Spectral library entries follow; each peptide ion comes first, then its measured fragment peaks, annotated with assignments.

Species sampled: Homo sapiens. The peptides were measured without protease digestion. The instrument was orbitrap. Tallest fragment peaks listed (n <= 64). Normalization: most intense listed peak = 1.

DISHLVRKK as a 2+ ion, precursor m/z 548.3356
{84.082, 0.03} <immonium K-NH3>, {86.097, 0.03} <immonium L/I>, {110.072, 0.08} <immonium H>, {120.081, 0.01}, {129.103, 0.05} <y1-H2O>, {130.087, 0.01} <y1-NH3>, {143.118, 0.01}, {147.113, 0.03} <y1>, {175.120, 0.03}, {183.113, 0.01},
{197.104, 0.01} <int SH-CO>, {201.124, 0.16} <a2>, {204.049, 0.03}, {225.099, 0.03} <int SH>, {229.119, 0.05} <b2>, {251.151, 0.01} <int HL>, {316.153, 0.01} <b3>, {326.718, 0.01}, {338.182, 0.01} <int ISH>, {342.212, 0.01},
{414.147, 0.01}, {425.215, 0.02} <a4>, {431.309, 0.03} <y3>, {435.198, 0.02} <b4-H2O>, {453.210, 0.04} <b4>, {512.812, 0.02}, {515.370, 0.01}, {516.290, 0.04}, {530.379, 0.09} <y4>, {538.304, 0.01} <a5>,
{538.792, 0.02}, {566.297, 0.03} <b5>, {626.440, 0.01} <y5-NH3>, {634.419, 0.01}, {643.461, 0.16} <y5>, {663.363, 0.03}, {665.364, 0.01} <b6>, {721.453, 0.04}, {733.361, 0.01}, {739.456, 0.05},
{762.499, 0.02}, {780.523, 0.24} <y6>, {821.465, 0.01} <b7>, {832.516, 0.02}, {845.456, 0.01}, {849.555, 0.04}, {856.480, 0.01}, {867.553, 0.43} <y7>, {941.505, 0.01}, {949.562, 0.09} <b8>,
{962.630, 0.01} <y8-H2O>, {967.560, 0.17}, {980.641, 0.12} <y8>, {1007.478, 0.02}, {1077.650, 0.11}, {1095.523, 0.23}, {1095.668, 1.00} <precursor>, {1139.652, 0.01}
Assignment confidence: confident, 99%

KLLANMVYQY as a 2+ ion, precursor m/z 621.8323
{86.096, 0.21} <immonium L/I>, {89.061, 0.05}, {101.072, 0.16} <immonium Q>, {102.056, 0.02}, {104.054, 0.07} <immonium M>, {110.072, 0.02}, {118.088, 0.01}, {119.050, 0.02}, {120.081, 0.09}, {123.044, 0.01},
{124.217, 0.01}, {129.103, 0.15}, {132.102, 0.02}, {133.086, 0.08}, {136.076, 1.00} <immonium Y>, {147.045, 0.02}, {157.134, 0.02}, {165.055, 0.13}, {166.086, 0.01}, {173.129, 0.02},
{181.097, 0.14}, {182.082, 0.30} <y1>, {197.166, 0.02}, {199.181, 0.02}, {212.351, 0.01}, {217.134, 0.01}, {219.135, 0.02}, {231.120, 0.01}, {242.184, 0.01} <b2>, {246.092, 0.01} <int NM>,
{247.109, 0.06}, {275.104, 0.04}, {292.130, 0.50} <y2-H2O>, {293.112, 0.19} <y2-NH3>, {299.172, 0.02} <int LAN>, {310.141, 0.09} <y2>, {317.129, 0.03} <int ANM>, {336.198, 0.02} <b6²⁺>, {337.259, 0.02} <b3-H2O>, {345.160, 0.06} <int NMV>,
{355.270, 0.03} <b3>, {399.174, 0.02}, {402.219, 0.01}, {416.197, 0.06} <int ANMV>, {426.309, 0.04} <b4>, {430.210, 0.02}, {456.176, 0.08} <y3-NH3>, {512.254, 0.02}, {523.327, 0.04} <b5-NH3>, {529.281, 0.06},
{540.350, 0.08} <b5>, {543.297, 0.01}, {640.348, 0.03}, {643.402, 0.01} <a6>, {654.367, 0.03} <b6-NH3>, {655.353, 0.02}, {671.394, 0.34} <b6>, {742.462, 0.07} <a7>, {753.430, 0.12} <b7-NH3>, {770.462, 0.56} <b7>,
{905.540, 0.03}, {933.524, 0.15} <b8>, {950.548, 0.02}, {1061.591, 0.02} <b9>
Assignment confidence: confident, 99%

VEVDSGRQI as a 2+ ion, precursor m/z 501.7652
{70.065, 0.07}, {72.082, 0.71} <immonium V>, {74.061, 0.02}, {84.046, 0.03} <immonium E-H2O>, {84.082, 0.09}, {86.097, 0.22} <immonium L/I>, {87.056, 0.02}, {102.056, 0.08} <immonium E>, {110.072, 0.06}, {112.088, 0.01} <immonium R-NH3>,
{118.087, 0.02}, {120.082, 0.02}, {129.103, 0.14}, {132.102, 0.02} <y1>, {136.076, 0.04}, {163.087, 0.02}, {166.054, 0.01}, {173.093, 0.03}, {173.129, 0.02}, {183.113, 0.06},
{187.109, 0.02} <int VD-CO>, {189.088, 0.01}, {201.088, 0.02}, {201.124, 0.69} <a2>, {211.109, 0.03} <b2-H2O>, {215.104, 0.04} <int VD>, {229.119, 0.72} <b2>, {242.151, 0.02} <y2-H2O>, {243.135, 0.02} <y2-NH3>, {260.197, 0.01},
{301.163, 0.02} <int SGR>, {324.132, 0.02}, {326.137, 0.02}, {380.163, 0.03}, {387.721, 0.02}, {396.868, 0.02}, {407.276, 0.04}, {416.192, 0.02} <int DSGR>, {427.681, 0.02}, {440.239, 0.02},
{447.233, 0.02}, {452.242, 0.04}, {452.759, 0.02}, {473.287, 0.10} <y4>, {493.799, 0.01}, {515.254, 0.03}, {542.288, 0.01}, {560.317, 0.65} <y5>, {562.255, 0.03}, {575.826, 0.02},
{626.287, 0.02}, {643.317, 0.03}, {657.336, 0.02} <y6-H2O>, {658.319, 0.03} <y6-NH3>, {661.328, 0.05}, {675.343, 0.68} <y6>, {701.271, 0.04}, {756.412, 0.03}, {757.392, 0.04} <y7-NH3>, {774.415, 1.00} <y7>,
{813.549, 0.02}, {885.442, 0.08} <y8-H2O>, {903.455, 0.17} <y8>, {937.376, 0.05}
Assignment confidence: confident, 99%

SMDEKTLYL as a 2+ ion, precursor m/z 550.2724
{84.045, 0.06} <immonium E-H2O>, {84.082, 0.22} <immonium K-NH3>, {86.097, 1.00} <immonium L/I>, {87.056, 0.07}, {101.072, 0.03}, {102.056, 0.06} <immonium E>, {104.054, 0.03} <immonium M>, {110.072, 0.15}, {120.081, 0.15}, {129.103, 0.26},
{132.103, 0.38} <y1>, {136.076, 0.57} <immonium Y>, {143.082, 0.72}, {157.134, 0.16}, {159.077, 0.07}, {166.087, 0.04}, {173.129, 0.04}, {185.129, 0.07}, {188.071, 0.04}, {191.086, 0.60} <a2>,
{199.181, 0.03}, {205.098, 0.04}, {209.092, 0.04}, {215.140, 0.17} <int TL>, {217.616, 0.03}, {219.080, 0.15} <b2>, {229.119, 0.03}, {237.134, 0.04}, {243.134, 0.05}, {245.077, 0.04} <int DE>,
{249.161, 0.04}, {295.167, 0.20} <y2>, {316.130, 0.03}, {334.107, 0.04} <b3>, {350.219, 0.07}, {352.198, 0.04}, {373.136, 0.06}, {373.172, 0.06} <int DEK>, {451.267, 0.04}, {456.213, 0.05},
{463.148, 0.04} <b4>, {474.220, 0.09} <int DEKT>, {506.300, 0.04} <int KTLY>, {564.352, 0.04}, {569.296, 0.09}, {587.304, 0.13}, {591.244, 0.05} <b5>, {637.392, 0.04} <y5>, {674.280, 0.07} <b6-H2O>, {692.300, 0.06} <b6>,
{722.368, 0.05}, {750.369, 0.15}, {777.385, 0.03} <a7>, {787.370, 0.11} <b7-H2O>, {805.382, 0.15} <b7>, {870.453, 0.06}, {881.462, 0.17} <y7>, {914.581, 0.07}, {968.431, 0.05} <b8>, {1098.694, 0.07},
{1303.785, 0.03}, {1349.801, 0.07}, {1462.890, 0.17}, {1517.849, 0.04}
Assignment confidence: confident, 99%

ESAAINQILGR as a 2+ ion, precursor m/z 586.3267
{86.097, 0.13} <immonium L/I>, {102.056, 0.04} <a1>, {112.087, 0.02} <immonium R-NH3>, {157.134, 0.03}, {158.093, 0.01} <y1-NH3>, {171.077, 0.04}, {175.120, 0.25} <y1>, {181.061, 0.02}, {189.087, 0.04} <a2>, {199.072, 0.10} <b2-H2O>,
{216.773, 0.05}, {217.081, 0.03} <b2>, {224.103, 0.09}, {230.113, 0.03} <int SAA>, {232.141, 0.19} <y2>, {242.114, 0.02}, {252.098, 0.05}, {270.108, 0.19} <b3-H2O>, {286.151, 0.06}, {288.120, 0.11} <b3>,
{304.164, 0.01}, {313.151, 0.12}, {331.161, 0.02} <a4>, {341.146, 0.24} <b4-H2O>, {345.225, 0.18} <y3>, {356.194, 0.05} <int INQ>, {359.156, 0.10} <b4>, {426.236, 0.02}, {427.228, 0.02} <int AINQ>, {454.230, 0.05} <b5-H2O>,
{458.310, 0.15} <y4>, {469.276, 0.01} <int INQI>, {485.210, 0.04}, {499.237, 0.02}, {530.329, 0.01}, {556.755, 0.02}, {568.262, 0.03}, {577.761, 0.06}, {665.373, 0.01}, {683.381, 0.09} <y6-NH3>,
{696.329, 0.03} <b7-H2O>, {700.411, 1.00} <y6>, {711.379, 0.04}, {727.293, 0.04}, {794.378, 0.03}, {796.462, 0.02} <y7-NH3>, {813.496, 0.51} <y7>, {824.466, 0.01}, {840.387, 0.06}, {841.380, 0.02},
{868.371, 0.01}, {884.531, 0.29} <y8>, {897.412, 0.02}, {955.565, 0.18} <y9>, {957.431, 0.08}, {996.468, 0.11}, {997.428, 0.03}, {1038.492, 0.18}, {1056.503, 0.46}, {1093.481, 0.05},
{1111.502, 0.12}, {1136.497, 0.08}, {1153.511, 0.35}, {1171.525, 0.87}
Assignment confidence: confident, 99%

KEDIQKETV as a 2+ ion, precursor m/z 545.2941
{84.044, 0.03} <immonium E-H2O>, {84.082, 0.57} <immonium K-NH3>, {86.097, 0.05} <immonium L/I>, {101.072, 0.03} <immonium Q>, {101.108, 0.05} <a1>, {102.056, 0.03} <immonium E>, {118.087, 0.08} <y1>, {129.103, 0.58}, {143.118, 0.03}, {173.129, 0.03},
{195.113, 0.04}, {201.123, 0.06} <y2-H2O>, {213.087, 0.03} <int ET-H2O>, {213.124, 0.03}, {219.134, 0.25} <y2>, {231.099, 0.04} <int ET>, {239.150, 0.03}, {240.135, 0.20} <b2-H2O>, {241.118, 0.02} <b2-NH3>, {242.152, 0.02} <int IQ>,
{257.162, 0.04} <int QK>, {258.145, 0.06} <b2>, {330.166, 0.03} <y3-H2O>, {356.148, 0.03} <b3-NH3>, {357.177, 0.03} <int DIQ>, {359.195, 0.03} <int KET>, {373.173, 0.08} <b3>, {386.204, 0.02} <int QKE>, {458.262, 0.06} <y4-H2O>, {469.236, 0.05} <b4-NH3>,
{472.759, 0.05}, {476.270, 0.12} <y4>, {477.751, 0.03} <b8-H2O²⁺>, {484.203, 0.04}, {486.261, 0.05} <b4>, {487.254, 0.04} <int QKET>, {569.296, 0.03}, {575.260, 0.03}, {586.325, 0.03} <y5-H2O>, {587.311, 0.03} <y5-NH3>,
{596.305, 0.05} <b5-H2O>, {597.293, 0.09} <b5-NH3>, {604.333, 0.05} <y5>, {614.318, 0.19} <b5>, {631.341, 0.05}, {715.365, 0.05}, {717.416, 0.05} <y6>, {725.348, 0.07}, {742.416, 0.09} <b6>, {743.354, 0.06},
{832.443, 0.10} <y7>, {836.416, 0.08}, {844.415, 0.04}, {853.444, 0.25} <b7-H2O>, {871.457, 0.18} <b7>, {943.476, 0.04} <y8-H2O>, {955.476, 0.11} <b8-NH3>, {961.492, 0.11} <y8>, {972.500, 0.23} <b8>, {990.511, 0.14},
{1043.578, 0.06}, {1054.553, 0.06}, {1071.556, 0.18}, {1089.582, 1.00} <precursor>
Assignment confidence: confident, 99%